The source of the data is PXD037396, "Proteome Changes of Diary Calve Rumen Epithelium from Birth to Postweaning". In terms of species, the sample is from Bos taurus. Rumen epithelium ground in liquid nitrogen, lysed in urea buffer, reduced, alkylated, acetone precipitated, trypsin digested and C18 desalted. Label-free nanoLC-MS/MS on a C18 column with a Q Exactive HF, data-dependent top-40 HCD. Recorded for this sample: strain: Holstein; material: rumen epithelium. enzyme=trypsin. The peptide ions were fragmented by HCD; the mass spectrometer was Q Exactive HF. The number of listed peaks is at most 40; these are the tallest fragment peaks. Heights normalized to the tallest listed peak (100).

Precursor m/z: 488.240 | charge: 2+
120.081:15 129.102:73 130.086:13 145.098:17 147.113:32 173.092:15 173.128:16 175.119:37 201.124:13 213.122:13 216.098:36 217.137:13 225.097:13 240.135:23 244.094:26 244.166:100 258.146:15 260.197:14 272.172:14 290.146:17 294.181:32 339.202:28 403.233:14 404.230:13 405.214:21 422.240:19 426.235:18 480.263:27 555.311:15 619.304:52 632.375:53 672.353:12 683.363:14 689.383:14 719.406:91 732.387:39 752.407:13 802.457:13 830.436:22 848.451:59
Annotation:
  175.12 y1
  216.10 a2
  244.09 b2
  290.15 y2
  403.23 y3
  619.30 y5
  732.39 y6
Putative IDs:
  NEISELN[+0.9840]R	near certain
Modified residues: deamidation on N7
Chemical formula: C39H66N12O17
Matched intensity: 20%
Backbone bonds with an ion: 5 of 7
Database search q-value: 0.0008
Taxon: Bos taurus